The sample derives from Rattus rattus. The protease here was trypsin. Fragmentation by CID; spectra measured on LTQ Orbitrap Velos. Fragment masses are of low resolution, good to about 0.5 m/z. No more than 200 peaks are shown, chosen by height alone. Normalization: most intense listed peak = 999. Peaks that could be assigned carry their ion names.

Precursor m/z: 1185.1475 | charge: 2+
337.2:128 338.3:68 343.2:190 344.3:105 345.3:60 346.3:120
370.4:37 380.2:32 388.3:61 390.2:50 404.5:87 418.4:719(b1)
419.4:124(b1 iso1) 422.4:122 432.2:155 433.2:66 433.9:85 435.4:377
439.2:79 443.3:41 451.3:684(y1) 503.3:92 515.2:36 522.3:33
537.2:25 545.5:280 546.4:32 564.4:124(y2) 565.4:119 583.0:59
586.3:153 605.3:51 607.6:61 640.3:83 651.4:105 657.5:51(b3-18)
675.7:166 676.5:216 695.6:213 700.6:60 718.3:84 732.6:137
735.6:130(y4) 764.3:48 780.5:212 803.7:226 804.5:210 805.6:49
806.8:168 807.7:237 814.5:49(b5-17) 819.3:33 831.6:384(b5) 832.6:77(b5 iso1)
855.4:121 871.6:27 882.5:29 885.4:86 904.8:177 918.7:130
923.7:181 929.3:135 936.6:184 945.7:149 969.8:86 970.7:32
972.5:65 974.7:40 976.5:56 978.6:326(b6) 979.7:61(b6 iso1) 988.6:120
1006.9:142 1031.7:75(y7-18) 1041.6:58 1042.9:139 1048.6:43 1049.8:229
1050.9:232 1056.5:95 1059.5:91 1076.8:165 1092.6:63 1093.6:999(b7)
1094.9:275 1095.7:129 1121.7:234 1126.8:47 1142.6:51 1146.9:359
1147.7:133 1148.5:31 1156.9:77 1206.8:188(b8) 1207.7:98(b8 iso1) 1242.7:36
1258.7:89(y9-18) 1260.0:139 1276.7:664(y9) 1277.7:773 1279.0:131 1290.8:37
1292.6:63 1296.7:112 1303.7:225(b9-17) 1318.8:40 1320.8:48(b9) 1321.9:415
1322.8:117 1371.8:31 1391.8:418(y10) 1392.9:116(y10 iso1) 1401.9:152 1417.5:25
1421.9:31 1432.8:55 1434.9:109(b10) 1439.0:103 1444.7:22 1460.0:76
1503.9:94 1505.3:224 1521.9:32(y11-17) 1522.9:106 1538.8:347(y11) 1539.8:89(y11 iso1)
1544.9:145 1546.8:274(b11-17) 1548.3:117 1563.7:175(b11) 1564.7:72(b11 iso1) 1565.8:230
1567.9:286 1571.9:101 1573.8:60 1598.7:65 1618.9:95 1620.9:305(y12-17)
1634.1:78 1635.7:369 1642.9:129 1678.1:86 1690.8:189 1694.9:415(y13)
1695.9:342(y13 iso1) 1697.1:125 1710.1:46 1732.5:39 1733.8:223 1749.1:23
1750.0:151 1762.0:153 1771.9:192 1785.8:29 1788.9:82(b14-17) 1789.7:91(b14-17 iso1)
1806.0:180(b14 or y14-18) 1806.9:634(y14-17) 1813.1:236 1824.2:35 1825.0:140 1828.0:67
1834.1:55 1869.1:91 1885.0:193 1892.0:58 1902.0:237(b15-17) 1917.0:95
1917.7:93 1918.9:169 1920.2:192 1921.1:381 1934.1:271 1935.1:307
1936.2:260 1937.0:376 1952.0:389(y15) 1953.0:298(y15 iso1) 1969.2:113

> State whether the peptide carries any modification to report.
Yes, it bears an iTRAQ 8-plex tag on the N-terminus and an iTRAQ 8-plex tag on K16.

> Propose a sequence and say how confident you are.
[+304.2054]-IQEGVFDINNEANGIK[+304.2054]
Certainty: secure, 99%

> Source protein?
Ras-related protein Rab-2A (Rab2a, P05712, Rattus norvegicus), residues 171 to 186.

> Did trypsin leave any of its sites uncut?
There are none.

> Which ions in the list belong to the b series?
b1, b5, b6, b7, b8, b9, b10 and b11.